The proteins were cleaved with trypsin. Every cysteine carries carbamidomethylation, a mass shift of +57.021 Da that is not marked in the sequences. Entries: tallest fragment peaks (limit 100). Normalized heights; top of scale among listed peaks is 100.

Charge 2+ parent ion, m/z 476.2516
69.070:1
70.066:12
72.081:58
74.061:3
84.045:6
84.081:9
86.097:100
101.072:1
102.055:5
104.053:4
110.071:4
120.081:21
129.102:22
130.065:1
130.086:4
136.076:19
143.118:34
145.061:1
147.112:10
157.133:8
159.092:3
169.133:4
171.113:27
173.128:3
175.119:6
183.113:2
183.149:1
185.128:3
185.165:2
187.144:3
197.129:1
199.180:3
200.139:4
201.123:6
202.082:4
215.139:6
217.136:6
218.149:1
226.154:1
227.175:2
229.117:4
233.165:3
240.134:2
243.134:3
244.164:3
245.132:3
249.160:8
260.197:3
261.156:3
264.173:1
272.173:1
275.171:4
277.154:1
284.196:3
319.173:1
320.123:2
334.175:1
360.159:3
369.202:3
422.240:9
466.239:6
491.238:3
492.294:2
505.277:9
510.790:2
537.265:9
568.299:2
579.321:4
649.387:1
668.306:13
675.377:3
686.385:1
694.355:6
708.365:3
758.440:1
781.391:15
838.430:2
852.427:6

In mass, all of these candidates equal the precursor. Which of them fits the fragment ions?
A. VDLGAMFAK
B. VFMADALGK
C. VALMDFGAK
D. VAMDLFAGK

VALMDFGAK (C). Matched fragment ions of the b and y series: 4 for A, 2 for B, 10 for C and 6 for D.

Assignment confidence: near certain
Annotation: 72.08 imm V, 84.08 imm K-NH3, 86.10 imm L/I, 104.05 imm M, 120.08 imm F, 129.10 y1-H2O, 130.09 y1-NH3, 143.12 a2, 147.11 y1, 157.13 AL-CO internal, 171.11 b2, 185.13 AL internal, 200.14 y2-H2O, 201.12 y2-NH3, 217.14 LM-CO internal, 218.15 y2, 245.13 LM internal, 275.17 y3, 284.20 b3, 320.12 DFG internal, 360.16 LMD internal, 422.24 y4, 537.27 y5, 668.31 y6, 781.39 y7, 852.43 y8